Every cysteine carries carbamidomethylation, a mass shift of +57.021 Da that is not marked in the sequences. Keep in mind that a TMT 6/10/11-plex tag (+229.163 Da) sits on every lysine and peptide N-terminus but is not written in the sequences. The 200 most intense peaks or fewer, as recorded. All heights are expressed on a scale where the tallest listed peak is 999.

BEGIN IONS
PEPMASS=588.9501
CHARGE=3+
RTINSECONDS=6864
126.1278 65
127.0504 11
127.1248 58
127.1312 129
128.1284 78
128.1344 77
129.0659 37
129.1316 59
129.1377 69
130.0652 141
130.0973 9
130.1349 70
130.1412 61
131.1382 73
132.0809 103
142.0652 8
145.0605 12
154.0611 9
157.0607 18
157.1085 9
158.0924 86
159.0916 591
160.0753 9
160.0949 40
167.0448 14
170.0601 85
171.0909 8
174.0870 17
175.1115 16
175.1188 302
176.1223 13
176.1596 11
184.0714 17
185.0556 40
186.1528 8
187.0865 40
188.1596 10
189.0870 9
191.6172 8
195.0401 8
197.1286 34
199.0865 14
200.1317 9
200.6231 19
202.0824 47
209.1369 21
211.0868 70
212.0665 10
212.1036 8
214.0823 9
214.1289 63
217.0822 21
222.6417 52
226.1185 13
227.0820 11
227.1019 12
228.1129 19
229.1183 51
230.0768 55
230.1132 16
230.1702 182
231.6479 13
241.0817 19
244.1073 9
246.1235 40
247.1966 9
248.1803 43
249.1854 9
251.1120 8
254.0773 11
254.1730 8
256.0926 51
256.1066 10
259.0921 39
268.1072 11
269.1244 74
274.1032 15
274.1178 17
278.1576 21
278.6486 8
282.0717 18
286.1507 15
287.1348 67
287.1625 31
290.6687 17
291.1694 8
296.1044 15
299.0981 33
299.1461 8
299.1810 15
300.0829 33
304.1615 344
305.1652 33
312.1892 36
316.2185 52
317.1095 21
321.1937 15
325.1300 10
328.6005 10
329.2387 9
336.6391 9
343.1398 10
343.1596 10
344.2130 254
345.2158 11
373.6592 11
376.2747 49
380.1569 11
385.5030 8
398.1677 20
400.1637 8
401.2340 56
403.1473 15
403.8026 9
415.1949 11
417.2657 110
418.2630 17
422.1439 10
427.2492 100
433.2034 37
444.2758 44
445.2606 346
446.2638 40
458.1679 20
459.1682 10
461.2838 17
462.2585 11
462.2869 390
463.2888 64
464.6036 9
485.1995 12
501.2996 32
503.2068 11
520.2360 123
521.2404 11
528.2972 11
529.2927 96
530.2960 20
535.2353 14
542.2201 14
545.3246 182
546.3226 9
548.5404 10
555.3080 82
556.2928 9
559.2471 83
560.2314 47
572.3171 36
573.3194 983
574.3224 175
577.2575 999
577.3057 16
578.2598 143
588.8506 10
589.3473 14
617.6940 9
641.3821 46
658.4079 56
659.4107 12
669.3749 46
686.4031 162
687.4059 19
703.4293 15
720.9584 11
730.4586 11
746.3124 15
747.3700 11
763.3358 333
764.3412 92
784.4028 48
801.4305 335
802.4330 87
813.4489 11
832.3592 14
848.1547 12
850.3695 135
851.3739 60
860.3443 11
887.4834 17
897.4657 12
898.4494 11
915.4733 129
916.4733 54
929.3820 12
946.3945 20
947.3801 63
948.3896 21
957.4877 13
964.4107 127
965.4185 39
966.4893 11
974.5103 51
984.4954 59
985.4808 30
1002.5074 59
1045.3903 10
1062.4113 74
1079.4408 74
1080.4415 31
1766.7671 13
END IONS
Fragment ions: 175.12 y1; 304.16 y2; 433.20 y3; 520.24 y4; 577.26 y5; 763.34 y6; 850.37 y7; 964.41 y8; 1079.44 y9; 344.21 b1; 445.26 b2; 573.32 b3; 686.40 b4; 801.43 b5; 915.47 b6; 1002.51 b7; 157.11 y1-H2O; 158.09 y1-NH3; 286.15 y2-H2O; 287.13 y2-NH3; 415.19 y3-H2O; 503.21 y4-NH3; 559.25 y5-H2O; 560.23 y5-NH3; 746.31 y6-NH3; 373.66 y6-NH3^2+; 832.36 y7-H2O; 946.39 y8-H2O; 947.38 y8-NH3; 1062.41 y9-NH3; 427.25 b2-H2O; 555.31 b3-H2O; 556.29 b3-NH3; 669.37 b4-NH3; 784.40 b5-NH3; 897.47 b6-H2O; 898.45 b6-NH3; 984.50 b7-H2O; 985.48 b7-NH3; 316.22 a1; 417.27 a2; 545.32 a3; 658.41 a4; 887.48 a6; 974.51 a7; 127.05 int(GS-H2O); 145.06 int(GS); 174.09 int(NS-CO); 184.07 int(NS-H2O); 189.09 int(SE-CO); 202.08 int(NS); 212.10 int(TQ-H2O); 217.08 int(SE); 229.12 int(ID); 230.08 int(DN); 230.11 int(TQ); 241.08 int(EE-H2O); 244.11 int(WG); 246.12 int(SW-CO); 256.09 int(GSE-H2O); 256.11 int(SW-H2O); 259.09 int(EE); 274.10 int(GSE); 274.12 int(SW); 299.10 int(DNS-H2O); 317.11 int(DNS); 343.16 int(IDN); 403.15 int(GSEE); 159.09 immonium W; 230.17 tag ion; 126.13 tag reporter; 127.12 tag reporter; 127.13 tag reporter; 128.13 tag reporter; 128.13 tag reporter; 129.13 tag reporter; 129.14 tag reporter; 130.13 tag reporter; 130.14 tag reporter; 131.14 tag reporter; 160.09 immonium W M+1; 176.12 y1 M+1; 305.17 y2 M+1; 345.22 b1 M+1; 446.26 b2 M+1; 521.24 y4 M+1; 546.32 a3 M+1; 574.32 b3 M+1; 578.26 y5 M+1; 659.41 a4 M+1; 687.41 b4 M+1; 764.34 y6 M+1; 802.43 b5 M+1; 851.37 y7 M+1; 916.47 b6 M+1; 948.39 y8-NH3 M+1; 965.42 y8 M+1; 1080.44 y9 M+1
Possible identities: {"NTQIDNSWGSEER": "almost certain"}
Elemental formula: C70[13C]4H114N21[15N]O28; Theoretical neutral mass: 1763.8277 Da; Mass error: +0.4 ppm; Explained intensity: 78%; Bond coverage: 12 of 12; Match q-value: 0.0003; Organism: Homo sapiens; Measured neutral mass: 1763.828 Da

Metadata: In terms of species, the sample is from Homo sapiens. Recorded for this sample: material: lung tissue; clinical group: never-smoker lung adenocarcinoma without EGFR or ALK alteration; extract: tryptic peptides, high-pH reversed-phase fraction, global proteome; fraction: 15. The digesting enzyme was trypsin. Acquisition details: instrument Q Exactive, fragmentation HCD.